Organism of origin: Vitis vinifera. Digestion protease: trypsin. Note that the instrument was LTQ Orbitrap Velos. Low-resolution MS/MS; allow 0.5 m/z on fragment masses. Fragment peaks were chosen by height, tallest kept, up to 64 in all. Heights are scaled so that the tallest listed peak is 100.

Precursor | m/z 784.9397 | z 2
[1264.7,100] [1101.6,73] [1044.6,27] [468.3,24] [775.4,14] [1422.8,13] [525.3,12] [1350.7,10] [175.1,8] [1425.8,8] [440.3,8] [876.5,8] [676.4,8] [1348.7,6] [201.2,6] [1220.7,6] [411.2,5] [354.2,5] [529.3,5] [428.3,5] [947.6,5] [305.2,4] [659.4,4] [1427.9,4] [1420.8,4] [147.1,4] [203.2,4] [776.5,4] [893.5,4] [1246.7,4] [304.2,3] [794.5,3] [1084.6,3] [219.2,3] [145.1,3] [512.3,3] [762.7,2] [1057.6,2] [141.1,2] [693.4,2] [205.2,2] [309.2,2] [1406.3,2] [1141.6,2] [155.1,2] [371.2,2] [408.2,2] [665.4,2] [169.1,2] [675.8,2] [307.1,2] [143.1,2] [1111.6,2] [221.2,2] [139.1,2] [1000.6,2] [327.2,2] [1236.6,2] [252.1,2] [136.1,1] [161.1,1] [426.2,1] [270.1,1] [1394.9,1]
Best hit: [+304.2054]-YGPATVFTGPVR (firm)
Elemental formula: C66[13C]7H113N18[15N]O19 | Mass error: -1.1 ppm | Matched intensity: 50% | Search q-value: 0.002 | Neutral mass: 1567.865 Da | Residues whose order the peaks leave open: P10-V11
Peak annotations: 1101.6 -> y11 | 1044.6 -> y10 | 468.3 -> b1 | 775.4 -> y7 | 525.3 -> b2 | 175.1 -> y1 | 440.3 -> a1 | 876.5 -> y8 | 676.4 -> y6 | 411.2 -> y4-NH3 | 354.2 -> y3-NH3 | 529.3 -> y5 | 428.3 -> y4 | 947.6 -> y9 | 659.4 -> y6-NH3 | 893.5 -> b6 | 794.5 -> b5 | 1084.6 -> y11-NH3 | 512.3 -> y5-NH3 | 693.4 -> b4 | 1141.6 -> b8 | 371.2 -> y3 | 136.1 -> immonium Y | 1394.9 -> b11